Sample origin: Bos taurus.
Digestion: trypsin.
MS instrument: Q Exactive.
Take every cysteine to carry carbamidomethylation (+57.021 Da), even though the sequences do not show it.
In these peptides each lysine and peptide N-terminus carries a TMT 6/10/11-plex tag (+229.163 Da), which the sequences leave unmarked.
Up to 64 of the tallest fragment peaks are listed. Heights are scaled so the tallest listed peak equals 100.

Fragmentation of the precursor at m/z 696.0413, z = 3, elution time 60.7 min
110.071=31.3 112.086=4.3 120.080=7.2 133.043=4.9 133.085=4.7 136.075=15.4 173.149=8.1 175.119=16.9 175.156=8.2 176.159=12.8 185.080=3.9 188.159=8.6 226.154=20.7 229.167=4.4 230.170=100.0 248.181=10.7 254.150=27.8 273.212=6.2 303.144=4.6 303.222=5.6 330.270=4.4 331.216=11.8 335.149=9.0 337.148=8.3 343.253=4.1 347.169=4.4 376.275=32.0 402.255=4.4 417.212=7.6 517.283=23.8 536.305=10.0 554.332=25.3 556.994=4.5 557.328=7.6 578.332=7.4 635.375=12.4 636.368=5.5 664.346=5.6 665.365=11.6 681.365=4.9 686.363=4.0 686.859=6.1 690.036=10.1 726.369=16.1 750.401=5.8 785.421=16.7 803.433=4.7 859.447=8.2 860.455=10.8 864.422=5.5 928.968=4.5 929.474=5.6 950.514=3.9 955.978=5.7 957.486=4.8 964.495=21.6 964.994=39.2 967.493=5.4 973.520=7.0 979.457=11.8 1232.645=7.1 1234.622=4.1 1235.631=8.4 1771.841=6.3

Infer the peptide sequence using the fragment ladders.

Precursor at m/z 696.0413 and 3+, hence neutral mass 2085.102 Da.

y series, C-terminal end first, starting from the mass of water plus a proton (19.018):
y1 376.275: +357.257 = K(+229.16)
y2 536.305: +160.030 = C(+57.02)
y3 635.375: +99.070 = V
y4 750.401: +115.026 = D
What remains between the final y ion and the whole peptide (MH+)? 1335.71 = residues left unassigned

The b ions, taken from the N-terminus, build up from a proton (1.007):
b1 331.216: +330.209 = T with the terminal +229.16
b2 402.255: +71.039 = A
b3 517.283: +115.028 = D
b4 664.346: +147.063 = F
b6 864.422: +200.076 = possibly A + E
b7 979.457: +115.035 = D

From b 979.457, y 750.401 and the neutral mass: 357.26 = K(+229.16)

Reading, N- to C-terminus: TADF[200.076 Da]DKDVCK (unresolved stretches are given as masses).

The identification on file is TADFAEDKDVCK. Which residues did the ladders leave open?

- AE: calculated 200.080, observed 200.076
The whole peptide comes to 2085.102 Da, against 2085.102 measured.

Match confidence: confident, 99%
Peak assignments: 120.080 (imm(F)) | 133.043 (imm(C(cam))) | 230.170 (tag ion) | 303.222 (a1) | 331.216 (b1) | 376.275 (y1) | 402.255 (b2) | 517.283 (b3) | 536.305 (y2) | 554.332 (y5²⁺) | 635.375 (y3) | 664.346 (b4) | 690.036 (precursor-H2O³⁺) | 726.369 (b9²⁺) | 750.401 (y4) | 785.421 (y9²⁺) | 864.422 (b6) | 979.457 (b7)